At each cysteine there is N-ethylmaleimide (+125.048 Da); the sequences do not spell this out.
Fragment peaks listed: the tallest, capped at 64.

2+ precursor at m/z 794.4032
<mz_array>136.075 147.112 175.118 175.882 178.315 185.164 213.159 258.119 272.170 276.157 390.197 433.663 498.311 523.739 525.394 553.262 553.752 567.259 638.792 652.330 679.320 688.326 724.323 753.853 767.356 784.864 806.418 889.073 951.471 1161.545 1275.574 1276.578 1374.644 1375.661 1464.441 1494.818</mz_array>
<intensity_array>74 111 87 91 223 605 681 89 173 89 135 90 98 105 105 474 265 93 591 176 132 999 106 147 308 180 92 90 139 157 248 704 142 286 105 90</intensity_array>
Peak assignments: 147.112 -> y1 +K | 276.157 -> y2 +E | 390.197 -> y3 +N | 553.262 -> y4 +Y | 652.330 -> y5 +V | 767.356 -> y6 +D | 951.471 -> y8 +AI | 1161.545 -> y10 +GH(+15.99) | 1276.578 -> y11 +D | 638.792 -> y11++ | 1375.661 -> y12 +V | 688.326 -> y12++ | 213.159 -> b2 +LV | 679.320 -> y12-H2O++ | 185.164 -> a2 | 136.075 -> imm(Y)
Match: LVVDGH(+15.99)AIDVYNEK
Confidence: fair
Competing matches: none
Precursor neutral mass: 1586.792 Da

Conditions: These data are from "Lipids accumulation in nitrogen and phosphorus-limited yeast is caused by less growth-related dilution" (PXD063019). Species in the dataset: Yarrowia lipolytica and Rhodotorula toruloides. Experimental condition: strain: IFO0880; material: cells; method: label-free data-dependent acquisition, Orbitrap Fusion Lumos. Digested with trypsin. Fragmentation by HCD.